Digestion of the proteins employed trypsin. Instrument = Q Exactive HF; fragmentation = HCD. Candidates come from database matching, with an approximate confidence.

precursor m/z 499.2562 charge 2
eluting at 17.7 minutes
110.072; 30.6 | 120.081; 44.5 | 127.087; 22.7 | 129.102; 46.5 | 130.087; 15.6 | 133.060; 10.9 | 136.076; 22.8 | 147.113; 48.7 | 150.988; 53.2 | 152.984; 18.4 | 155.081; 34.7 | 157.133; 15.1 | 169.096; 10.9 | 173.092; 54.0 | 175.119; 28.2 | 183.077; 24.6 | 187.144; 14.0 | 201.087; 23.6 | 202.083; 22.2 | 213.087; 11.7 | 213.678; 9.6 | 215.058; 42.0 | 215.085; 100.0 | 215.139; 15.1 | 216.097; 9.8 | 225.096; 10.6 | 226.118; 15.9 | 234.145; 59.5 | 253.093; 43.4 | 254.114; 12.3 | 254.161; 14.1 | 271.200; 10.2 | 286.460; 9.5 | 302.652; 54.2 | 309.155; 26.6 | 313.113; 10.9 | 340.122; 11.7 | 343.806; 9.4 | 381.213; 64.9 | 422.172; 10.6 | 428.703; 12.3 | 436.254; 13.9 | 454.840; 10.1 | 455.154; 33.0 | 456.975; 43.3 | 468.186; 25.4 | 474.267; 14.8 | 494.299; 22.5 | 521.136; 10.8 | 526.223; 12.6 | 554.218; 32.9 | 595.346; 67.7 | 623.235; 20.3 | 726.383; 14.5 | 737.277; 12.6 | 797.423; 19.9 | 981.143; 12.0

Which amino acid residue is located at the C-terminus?
Residue: lysine (K).

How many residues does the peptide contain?
9 residues long.

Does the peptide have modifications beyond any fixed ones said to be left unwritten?
No, none to report.

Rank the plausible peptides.
EAAMTIFSK
Probability: 0.99

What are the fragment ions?
595.346 is y5; 381.213 is y3; 234.145 is y2; 173.092 is a2; 147.113 is y1; 129.102 is y1-H2O; 120.081 is imm F; 183.077 is b2-H2O; 201.087 is b2; 494.299 is y4; 797.423 is y7; 130.087 is y1-NH3; 726.383 is y6; 254.114 is b3-H2O

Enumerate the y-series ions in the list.
y1, y2, y3, y4, y5, y6 and y7.

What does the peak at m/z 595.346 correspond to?
The signal at m/z 595.346 is annotated y5: the last 5 residues (TIFSK), charge 1+.

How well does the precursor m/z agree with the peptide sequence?
theoretical_mz=499.2548; error=+2.8 ppm.